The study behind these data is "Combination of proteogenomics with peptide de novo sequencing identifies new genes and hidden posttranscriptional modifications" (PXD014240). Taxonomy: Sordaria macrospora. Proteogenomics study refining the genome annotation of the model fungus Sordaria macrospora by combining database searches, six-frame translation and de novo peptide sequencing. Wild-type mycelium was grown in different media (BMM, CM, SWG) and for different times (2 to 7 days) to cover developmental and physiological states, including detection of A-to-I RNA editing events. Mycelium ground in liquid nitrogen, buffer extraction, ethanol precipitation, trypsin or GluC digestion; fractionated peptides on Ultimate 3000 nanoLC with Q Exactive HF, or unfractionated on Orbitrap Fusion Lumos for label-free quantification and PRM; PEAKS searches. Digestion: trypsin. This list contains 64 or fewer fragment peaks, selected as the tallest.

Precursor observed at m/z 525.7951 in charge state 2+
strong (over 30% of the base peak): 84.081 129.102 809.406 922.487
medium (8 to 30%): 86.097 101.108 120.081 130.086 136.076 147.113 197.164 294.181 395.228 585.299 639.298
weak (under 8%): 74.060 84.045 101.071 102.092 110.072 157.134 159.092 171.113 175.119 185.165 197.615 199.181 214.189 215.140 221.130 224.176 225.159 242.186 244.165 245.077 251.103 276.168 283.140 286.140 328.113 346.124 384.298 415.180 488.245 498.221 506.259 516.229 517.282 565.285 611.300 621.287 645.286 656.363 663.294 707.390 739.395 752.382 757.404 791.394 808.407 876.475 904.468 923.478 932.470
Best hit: KLGLDETFK (prob. 99%)
Mods: none
Elemental formula: C48H79N11O15
Theoretical neutral mass: 1049.5757 Da
Precursor error: -0.1 ppm
Backbone bonds with an ion: 7 of 8
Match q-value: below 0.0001
Organism: Sordaria macrospora
Precursor neutral mass: 1049.576 Da
Order taken from the database: D5-E6
Interpreted peaks:
y1: 147.113
y2: 294.181
y3: 395.228
y5: 639.298
y6: 752.382
y7: 809.406
y8: 922.487
b2: 242.186
b6: 656.363
b7: 757.404
b8: 904.468
y1-H2O: 129.102
y1-NH3: 130.086
y2-H2O: 276.168
y4-H2O: 506.259
y5-H2O: 621.287
y7-H2O: 791.394
b2-H2O: 224.176
b2-NH3: 225.159
b7-H2O: 739.395
a1: 101.108
a2: 214.189
parent-NH3++: 517.282
int. LG: 171.113
int. DE: 245.077
int. GLD: 286.140
int. DET-H2O: 328.113
int. DET: 346.124
int. GLDE: 415.180
imm. T: 74.060
imm. E-H2O: 84.045
imm. K-NH3: 84.081
imm. L/I: 86.097
imm. F: 120.081